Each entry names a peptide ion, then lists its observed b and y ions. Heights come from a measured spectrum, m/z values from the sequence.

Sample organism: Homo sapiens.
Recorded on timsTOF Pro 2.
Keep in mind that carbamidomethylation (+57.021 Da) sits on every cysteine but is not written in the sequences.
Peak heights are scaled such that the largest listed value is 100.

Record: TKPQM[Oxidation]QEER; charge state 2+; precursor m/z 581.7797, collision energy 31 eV
708.298: 100 <y5>; 859.398: 95 <b7>; 561.263: 93 <y4>; 933.409: 55 <y7>; 433.204: 26 <y3>; 730.355: 26 <b6>;
304.162: 24 <y2>; 836.357: 24 <y6>

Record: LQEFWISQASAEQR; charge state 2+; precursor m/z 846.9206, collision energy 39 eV
242.150: 100 <b2>; 303.178: 81 <y2>; 590.289: 79 <y5>; 876.417: 58 <y8>; 371.193: 48 <b3>; 789.385: 47 <y7>;
661.326: 39 <y6>; 1175.580: 39 <y10>; 503.257: 37 <y4>; 518.261: 35 <b4>; 817.424: 18 <b6>; 989.501: 18 <y9>

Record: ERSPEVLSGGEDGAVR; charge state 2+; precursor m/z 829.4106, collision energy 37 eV
517.273: 100 <y5>; 402.246: 65 <y4>; 811.431: 60 <b7>; 373.183: 53 <b3>; 960.474: 47 <y10>; 760.358: 22 <y8>;
847.390: 18 <y9>

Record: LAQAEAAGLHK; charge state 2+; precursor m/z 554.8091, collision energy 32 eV
284.172: 100 <y2>; 525.314: 57 <y5>; 313.187: 53 <b3>; 596.352: 53 <y6>; 725.394: 50 <y7>; 384.224: 44 <b4>;
513.267: 36 <b5>; 995.527: 36 <y10>; 796.431: 29 <y8>; 397.256: 24 <y3>; 584.304: 16 <b6>; 454.277: 7 <y4>;
924.490: 7 <y9>

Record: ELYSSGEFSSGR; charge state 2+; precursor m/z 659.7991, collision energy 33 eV
913.394: 100 <b8>; 739.337: 96 <y7>; 913.401: 78 <y9>; 406.197: 67 <b3>; 553.273: 67 <y5>; 493.229: 61 <b4>;
243.134: 59 <b2>; 319.172: 56 <y3>; 826.369: 43 <y8>; 1076.464: 38 <y10>; 406.204: 36 <y4>; 682.315: 17 <y6>;
766.325: 15 <b7>; 1000.426: 8 <b9>

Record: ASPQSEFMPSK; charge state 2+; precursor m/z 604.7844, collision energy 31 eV
331.198: 100 <y3>; 234.145: 83 <y2>; 825.381: 77 <y7>; 384.188: 75 <b4>; 738.349: 55 <y6>; 600.262: 38 <b6>;
878.371: 38 <b8>; 1050.492: 22 <y9>; 953.440: 20 <y8>; 462.238: 17 <y4>; 609.307: 17 <y5>

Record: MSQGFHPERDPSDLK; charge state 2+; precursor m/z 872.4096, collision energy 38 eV
559.309: 100 <y5>; 260.197: 88 <y2>; 551.228: 55 <b5>; 462.256: 24 <y4>; 1185.511: 24 <b10>; 1056.532: 22 <y9>

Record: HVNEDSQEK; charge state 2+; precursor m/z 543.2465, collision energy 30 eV
595.247: 100 <b5>; 849.358: 55 <y7>; 810.338: 54 <b7>; 237.135: 49 <b2>; 682.279: 44 <b6>; 276.155: 38 <y2>;
491.246: 32 <y4>; 948.427: 32 <y8>; 735.316: 30 <y6>; 606.273: 29 <y5>; 939.380: 28 <b8>; 480.220: 22 <b4>;
404.214: 18 <y3>

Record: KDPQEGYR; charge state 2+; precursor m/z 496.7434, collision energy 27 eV
652.305: 100 <y5>; 524.246: 92 <y4>; 395.204: 77 <y3>; 749.358: 77 <y6>; 341.182: 40 <b3>; 864.385: 40 <y7>;
598.283: 34 <b5>

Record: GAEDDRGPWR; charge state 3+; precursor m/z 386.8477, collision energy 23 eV
515.739: 100 <y8^2+>; 393.704: 75 <y6^2+>; 515.273: 52 <y4>; 451.217: 41 <y7^2+>; 551.257: 31 <y9^2+>; 361.198: 29 <y2>;
336.190: 21 <y5^2+>; 458.251: 17 <y3>; 901.427: 15 <y7>

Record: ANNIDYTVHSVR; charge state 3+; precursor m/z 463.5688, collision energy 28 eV
498.278: 100 <y4>; 361.219: 46 <y3>; 488.746: 44 <y8^2+>; 698.394: 42 <y6>; 597.347: 33 <y5>; 299.177: 26 <y5^2+>;
249.643: 22 <y4^2+>; 349.701: 21 <y6^2+>; 545.288: 20 <y9^2+>; 431.233: 16 <y7^2+>; 976.485: 15 <y8>; 602.309: 12 <y10^2+>;
861.458: 11 <y7>; 607.794: 11 <b11^2+>; 1089.569: 10 <y9>; 300.130: 5 <b3>